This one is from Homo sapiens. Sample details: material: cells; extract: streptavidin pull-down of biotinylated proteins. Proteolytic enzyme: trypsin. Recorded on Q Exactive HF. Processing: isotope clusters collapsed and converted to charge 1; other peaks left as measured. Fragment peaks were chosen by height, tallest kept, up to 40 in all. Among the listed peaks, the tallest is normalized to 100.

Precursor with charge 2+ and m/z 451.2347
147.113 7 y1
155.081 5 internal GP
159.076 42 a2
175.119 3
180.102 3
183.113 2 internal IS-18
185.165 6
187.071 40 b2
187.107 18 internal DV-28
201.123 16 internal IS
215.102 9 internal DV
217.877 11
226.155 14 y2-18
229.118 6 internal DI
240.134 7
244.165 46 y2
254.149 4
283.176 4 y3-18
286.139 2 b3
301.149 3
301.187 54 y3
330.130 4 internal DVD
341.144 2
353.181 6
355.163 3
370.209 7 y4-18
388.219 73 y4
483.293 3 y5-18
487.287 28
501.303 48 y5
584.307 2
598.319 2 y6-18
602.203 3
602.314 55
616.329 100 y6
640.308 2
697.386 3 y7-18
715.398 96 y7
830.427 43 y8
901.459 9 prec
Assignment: ADVDISGPK (high)
PTMs: none | Calculated monoisotopic mass: 900.4553 Da | Error: -0.5 ppm | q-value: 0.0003 | From protein: Neuroblast differentiation-associated protein AHNAK (AHNAK, Q09666) | Precursor neutral mass: 900.455 Da | Residues whose order the peaks leave open: none